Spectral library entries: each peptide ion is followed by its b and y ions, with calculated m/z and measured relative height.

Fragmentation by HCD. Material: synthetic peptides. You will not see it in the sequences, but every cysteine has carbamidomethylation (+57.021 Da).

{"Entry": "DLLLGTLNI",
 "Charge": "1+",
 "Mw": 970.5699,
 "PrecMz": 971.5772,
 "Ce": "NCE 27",
 "mzs": [840.483, 743.466, 726.440, 630.382, 613.356, 517.298, 512.308, 460.277, 455.286, 359.229, 342.202, 246.145, 229.118],
 "intensities": [60, 80, 170, 220, 560, 140, 180, 50, 400, 100, 1000, 240, 350],
 "annotation": ["b8", "y7", "b7", "y6", "b6", "y5", "b5", "y4", "b4", "y3", "b3", "y2", "b2"]}

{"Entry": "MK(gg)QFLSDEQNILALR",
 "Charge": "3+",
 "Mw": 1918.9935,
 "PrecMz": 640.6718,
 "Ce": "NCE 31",
 "mzs": [1335.600, 1221.557, 1158.611, 1093.498, 1071.579, 964.456, 956.552, 849.429, 827.510, 762.397, 724.846, 699.451, 668.304, 649.313, 611.282, 585.408, 547.253, 502.244, 482.731, 472.324, 425.218, 414.259, 381.702, 374.186, 359.240, 325.160, 293.208, 288.203, 175.119],
 "intensities": [30, 20, 80, 60, 50, 90, 60, 70, 190, 240, 40, 530, 70, 190, 40, 350, 60, 130, 40, 1000, 30, 20, 20, 100, 390, 10, 10, 110, 150],
 "annotation": ["b10", "b9", "y10", "b8", "y9", "b7", "y8", "b6", "y7", "b5", "b11^2", "y6", "b10^2", "b4", "b9^2", "y5", "b8^2", "b3", "b7^2", "y4", "b6^2", "y7^2", "b5^2", "b2", "y3", "b4^2", "y5^2", "y2", "y1"]}

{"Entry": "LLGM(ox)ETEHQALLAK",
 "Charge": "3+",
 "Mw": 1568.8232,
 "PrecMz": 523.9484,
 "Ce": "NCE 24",
 "mzs": [1126.520, 728.877, 672.335, 643.824, 643.414, 570.306, 331.234, 227.175, 218.150, 147.113],
 "intensities": [10, 260, 1000, 30, 10, 20, 10, 120, 20, 20],
 "annotation": ["b10", "y13^2", "y12^2", "y11^2", "y6", "y10^2", "y3", "b2", "y2", "y1"]}

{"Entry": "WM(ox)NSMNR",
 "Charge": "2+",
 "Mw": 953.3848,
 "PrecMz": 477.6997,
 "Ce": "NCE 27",
 "mzs": [780.280, 768.313, 621.277, 507.234, 448.165, 420.202, 384.660, 334.122, 289.162, 175.119],
 "intensities": [10, 500, 1000, 200, 20, 90, 30, 170, 70, 60],
 "annotation": ["b6", "y6", "y5", "y4", "b3", "y3", "y6^2", "b2", "y2", "y1"]}

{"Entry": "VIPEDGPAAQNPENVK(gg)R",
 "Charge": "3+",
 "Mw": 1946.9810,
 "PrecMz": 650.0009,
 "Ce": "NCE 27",
 "mzs": [1169.602, 1098.565, 970.506, 868.422, 856.464, 819.895, 759.411, 755.374, 697.860, 669.350, 630.368, 585.305, 549.786, 516.325, 485.757, 428.735, 417.257, 213.160, 175.119],
 "intensities": [30, 60, 150, 1000, 480, 30, 50, 70, 50, 50, 150, 20, 20, 40, 80, 330, 60, 130, 40],
 "annotation": ["y9", "y8", "y7", "y15^2", "y6", "y14^2", "y5", "y13^2", "y12^2", "y11^2", "y4", "y9^2", "y8^2", "y3", "y7^2", "y6^2", "y2", "b2", "y1"]}

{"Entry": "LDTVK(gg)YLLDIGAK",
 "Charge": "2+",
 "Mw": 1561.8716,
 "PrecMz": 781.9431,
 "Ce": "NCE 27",
 "mzs": [1416.773, 1334.768, 1288.715, 1233.720, 1175.631, 1134.652, 1060.604, 947.520, 892.514, 834.436, 729.451, 725.401, 671.372, 667.888, 617.364, 616.366, 567.830, 503.282, 429.234, 388.255, 330.166, 275.171, 229.118, 218.150, 147.113],
 "intensities": [40, 70, 100, 120, 120, 780, 140, 160, 1000, 170, 380, 320, 300, 530, 310, 290, 300, 260, 90, 300, 220, 260, 70, 60, 80],
 "annotation": ["b12", "y11", "b10", "y10", "b9", "y9", "b8", "b7", "y8", "b6", "y7", "y12^2", "b5", "y11^2", "y10^2", "y6", "y9^2", "y5", "b4", "y4", "b3", "y3", "b2", "y2", "y1"]}

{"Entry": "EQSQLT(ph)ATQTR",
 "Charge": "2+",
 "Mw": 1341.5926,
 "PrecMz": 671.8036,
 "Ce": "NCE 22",
 "mzs": [1085.499, 998.467, 870.408, 757.324, 586.283, 576.310, 543.253, 505.273, 499.737, 404.225, 345.140, 276.167, 258.108],
 "intensities": [850, 120, 570, 1000, 160, 400, 500, 970, 160, 390, 90, 300, 440],
 "annotation": ["y9", "y8", "y7", "y6", "b5", "y5", "y9^2", "y4", "y8^2", "y3", "b3", "y2", "b2"]}

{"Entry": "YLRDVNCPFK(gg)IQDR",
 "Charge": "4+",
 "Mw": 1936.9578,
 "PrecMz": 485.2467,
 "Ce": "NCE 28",
 "mzs": [1165.546, 1017.548, 921.425, 920.495, 831.412, 773.426, 761.394, 704.346, 695.848, 647.351, 646.314, 592.305, 589.293, 583.277, 554.611, 550.280, 548.283, 531.289, 509.277, 464.235, 460.751, 433.256, 418.204, 393.198, 387.217, 381.201, 339.854, 324.179, 290.146, 277.155, 274.645, 266.148, 217.132, 175.119],
 "intensities": [30, 50, 100, 80, 10, 190, 390, 30, 20, 130, 30, 90, 130, 20, 60, 10, 90, 450, 1000, 20, 100, 10, 500, 30, 60, 120, 30, 10, 120, 20, 60, 20, 80, 100],
 "annotation": ["b9", "y7", "b7", "y6", "y12^2", "y5", "b6", "b10^2", "y10^2", "b5", "y9^2", "y13^3", "y8^2", "b9^2", "y12^3", "b12^3", "b4", "y4", "y7^2", "y10^3", "y6^2", "b3", "y3", "y8^3", "y5^2", "b6^2", "y7^3", "b5^2", "y2", "b2", "b4^2", "y4^2", "b3^2", "y1"]}

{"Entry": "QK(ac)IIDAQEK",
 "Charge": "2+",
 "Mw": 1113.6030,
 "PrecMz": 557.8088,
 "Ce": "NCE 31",
 "mzs": [986.552, 968.505, 816.446, 711.404, 703.362, 640.366, 590.278, 493.779, 475.251, 412.255, 408.727, 404.214, 299.171, 276.155, 147.113],
 "intensities": [80, 30, 1000, 20, 980, 20, 800, 30, 530, 90, 10, 100, 280, 220, 180],
 "annotation": ["y8", "b8", "y7", "b6", "y6", "b5", "y5", "y8^2", "y4", "b3", "y7^2", "y3", "b2", "y2", "y1"]}

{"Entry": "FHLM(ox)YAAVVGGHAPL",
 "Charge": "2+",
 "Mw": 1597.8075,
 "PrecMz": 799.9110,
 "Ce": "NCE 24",
 "mzs": [1370.667, 1314.688, 1201.603, 1162.571, 1054.568, 1048.528, 850.392, 734.364, 726.377, 685.837, 650.319, 398.219, 300.192, 285.135, 229.155],
 "intensities": [140, 210, 120, 90, 90, 110, 90, 80, 180, 1000, 370, 130, 90, 390, 390],
 "annotation": ["b13", "y13", "y12", "b11", "y11", "b9", "b7", "b14^2", "y14^2", "b13^2", "b12^2", "b3", "y3", "b2", "y2"]}

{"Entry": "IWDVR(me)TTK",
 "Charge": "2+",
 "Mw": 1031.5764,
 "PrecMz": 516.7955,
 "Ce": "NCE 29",
 "mzs": [919.500, 886.478, 733.420, 618.393, 519.325, 460.253, 415.198, 367.214, 349.208, 309.700, 300.171, 248.160, 147.113],
 "intensities": [490, 70, 1000, 280, 50, 490, 70, 20, 20, 20, 160, 20, 50],
 "annotation": ["y7", "b7", "y6", "y5", "y4", "y7^2", "b3", "y6^2", "y3", "y5^2", "b2", "y2", "y1"]}

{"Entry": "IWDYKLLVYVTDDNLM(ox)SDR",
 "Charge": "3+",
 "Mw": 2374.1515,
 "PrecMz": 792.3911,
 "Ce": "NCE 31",
 "mzs": [1556.726, 1443.642, 1344.574, 1293.724, 1194.656, 1181.510, 1082.442, 1038.501, 1031.592, 981.394, 932.524, 866.367, 819.440, 755.403, 751.340, 706.356, 637.297, 597.832, 578.261, 541.725, 524.213, 466.766, 415.198, 377.178, 300.171, 290.146, 175.119],
 "intensities": [50, 60, 180, 40, 310, 290, 1000, 50, 500, 540, 260, 370, 190, 30, 240, 100, 170, 70, 70, 60, 280, 40, 180, 210, 200, 70, 250],
 "annotation": ["y13", "y12", "y11", "b10", "b9", "y10", "y9", "y17^2", "b8", "y8", "b7", "y7", "b6", "b12^2", "y6", "b5", "y5", "b9^2", "b4", "y9^2", "y4", "b7^2", "b3", "y3", "b2", "y2", "y1"]}